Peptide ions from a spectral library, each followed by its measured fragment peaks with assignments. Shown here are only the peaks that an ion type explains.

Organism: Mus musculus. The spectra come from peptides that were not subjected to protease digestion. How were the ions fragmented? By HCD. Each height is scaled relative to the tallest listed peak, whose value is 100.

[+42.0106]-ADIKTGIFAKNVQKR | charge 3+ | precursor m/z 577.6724
-----
- 114.056/28 "b1"
- 120.081/98 "Imm-F"
- 175.120/49 "y1"
- 229.082/18 "b2"
- 272.162/21 "int TGI"
- 314.172/20 "a3"
- 342.167/18 "b3"
- 422.263/17 "y7++"
- 431.274/18 "y3"
- 495.797/27 "y8++"
- 501.645/32 "y13+++"
- 530.342/25 "y4"
- 539.988/25 "y14+++"
- 571.996/28 "precursor-NH3+++"
- 580.850/19 "y10++"
- 631.374/100 "y11++"
- 644.386/75 "y5"
- 695.422/97 "y12++"
- 772.480/23 "y6"
- 809.477/18 "y14++"
- 843.518/21 "y7"
- 990.589/18 "y8"
-----
Assignment confidence: 0.99

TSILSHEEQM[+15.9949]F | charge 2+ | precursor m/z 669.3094
-----
- 101.072/27 "Imm-Q"
- 102.056/59 "Imm-E"
- 104.054/25 "Imm-M"
- 110.072/47 "Imm-H"
- 120.081/100 "Imm-F"
- 161.093/28 "a2"
- 166.087/23 "y1"
- 171.077/11 "b2-H2O"
- 189.088/42 "b2"
- 249.124/21 "y2-CH4SO"
- 284.161/39 "b3-H2O"
- 302.172/18 "b3"
- 313.123/30 "y2"
- 513.251/12 "b9++"
- 637.309/19 "precursor-CH4SO++"
- 897.434/15 "b8"
- 1025.493/25 "b9"
-----
Assignment confidence: 0.99